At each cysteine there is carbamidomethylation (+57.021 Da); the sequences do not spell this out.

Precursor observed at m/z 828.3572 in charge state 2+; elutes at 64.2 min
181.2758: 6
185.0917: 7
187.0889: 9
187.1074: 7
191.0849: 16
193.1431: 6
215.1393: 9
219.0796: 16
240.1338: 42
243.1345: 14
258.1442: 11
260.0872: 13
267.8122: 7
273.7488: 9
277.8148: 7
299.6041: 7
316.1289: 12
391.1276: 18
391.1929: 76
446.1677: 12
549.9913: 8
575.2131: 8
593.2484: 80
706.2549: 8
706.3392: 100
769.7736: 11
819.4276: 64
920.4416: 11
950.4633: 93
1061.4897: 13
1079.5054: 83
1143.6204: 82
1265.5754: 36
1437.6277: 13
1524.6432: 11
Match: MSGDWEMILSDSER
Chance of being right: 99%
Alternatives: n/a
PTMs: none
Elemental formula: C68H106N18O26S2
Intensity explained: 72%
Bond coverage: 9 of 13
Source protein: Flagellar attachment zone protein 1 conserved domain-containing protein (LMXM_26_1960, E9AYH6)
Species: Leishmania mexicana
Order taken from the database: G3-D4, S10-D11, S12-R14
Marked peaks:
181.2758: 6 ?
185.0917: 7 ?
187.0889: 9 ?
187.1074: 7 ?
191.0849: 16 a2+
193.1431: 6 ?
215.1393: 9 ?
219.0796: 16 b2+
240.1338: 42 ?
243.1345: 14 ?
258.1442: 11 ?
260.0872: 13 SGD internal
267.8122: 7 ?
273.7488: 9 ?
277.8148: 7 ?
299.6041: 7 ?
316.1289: 12 WE internal
391.1276: 18 b4+
391.1929: 76 y3+
446.1677: 12 SGDW internal
549.9913: 8 ?
575.2131: 8 ?
593.2484: 80 y5+
706.2549: 8 b6+
706.3392: 100 y6+
769.7736: 11 ?
819.4276: 64 y7+
920.4416: 11 ?
950.4633: 93 y8+
1061.4897: 13 y9-H2O+
1079.5054: 83 y9+
1143.6204: 82 ?
1265.5754: 36 y10+
1437.6277: 13 y12+
1524.6432: 11 y13+

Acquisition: organism=Leishmania mexicana MHOM/GT/2001/U1103. The study asks how loss of the axonemal protein CFAP44 changes the protein composition of the Leishmania mexicana flagellar axoneme. Flagellar skeletons were purified from CFAP44 knockout promastigotes and the parental Cas9 T7 line and compared by label-free quantitative proteomics. Sample details: strain: MHOM/GT/2001/U1103 Cas9 T7; material: flagellar skeletons (axonemes) of promastigotes; genotype: parental (Cas9 T7); extract: detergent- and salt-insoluble flagellar skeleton fraction. Proteins were proteolysed with trypsin. Spectra were recorded on Q Exactive using HCD fragmentation.